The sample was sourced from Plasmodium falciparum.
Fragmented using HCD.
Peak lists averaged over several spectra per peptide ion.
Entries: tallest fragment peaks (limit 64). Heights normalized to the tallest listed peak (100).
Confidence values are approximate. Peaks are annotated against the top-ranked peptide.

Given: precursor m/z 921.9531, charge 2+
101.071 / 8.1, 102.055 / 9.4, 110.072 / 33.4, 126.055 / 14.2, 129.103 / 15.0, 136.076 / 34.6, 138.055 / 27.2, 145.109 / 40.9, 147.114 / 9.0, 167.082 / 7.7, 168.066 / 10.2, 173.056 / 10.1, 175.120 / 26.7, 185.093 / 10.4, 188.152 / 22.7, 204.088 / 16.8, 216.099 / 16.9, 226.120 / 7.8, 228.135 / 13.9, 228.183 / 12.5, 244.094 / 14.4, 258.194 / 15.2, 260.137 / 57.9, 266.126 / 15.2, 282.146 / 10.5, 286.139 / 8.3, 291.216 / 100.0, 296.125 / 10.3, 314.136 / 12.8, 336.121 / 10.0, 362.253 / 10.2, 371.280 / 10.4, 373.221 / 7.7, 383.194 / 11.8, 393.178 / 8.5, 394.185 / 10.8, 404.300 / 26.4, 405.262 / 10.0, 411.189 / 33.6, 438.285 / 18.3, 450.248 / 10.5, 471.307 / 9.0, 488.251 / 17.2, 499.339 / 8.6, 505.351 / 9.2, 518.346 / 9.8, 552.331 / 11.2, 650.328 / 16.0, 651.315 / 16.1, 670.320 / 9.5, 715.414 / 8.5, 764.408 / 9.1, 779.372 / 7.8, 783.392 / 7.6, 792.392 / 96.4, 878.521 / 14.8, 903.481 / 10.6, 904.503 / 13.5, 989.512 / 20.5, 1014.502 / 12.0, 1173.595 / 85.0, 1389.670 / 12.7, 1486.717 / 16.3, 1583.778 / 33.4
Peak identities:
- y1 +R, 175.120
- y3 +FQ, 450.248
- y5 +AE, 650.328
- y6 +E, 779.372
- y8 +PL, 989.512
- y10 +PS, 1173.595
- y12 +SE, 1389.670
- y13 +P, 1486.717
- y14 +P, 1583.778
- y14^2, 792.392
- b1 +(+144.10)-D, 260.137
- b5, 670.320
- y14-H2O^2, 783.392
- int PPS, 282.146
- int PSE-H2O, 296.125
- int PSE, 314.136
- int PPSE, 411.189
- imm(Q), 101.071
- imm(E), 102.055
- cleaved tag, 145.109
Peptide call: (+144.10)-DPPSEPSPLEAEFQR
Estimated confidence: very high, 99%
Molecular formula: C78[13C]3H123N20[15N]O28
Calculated mass: 1841.8917 Da
Explained intensity: 43%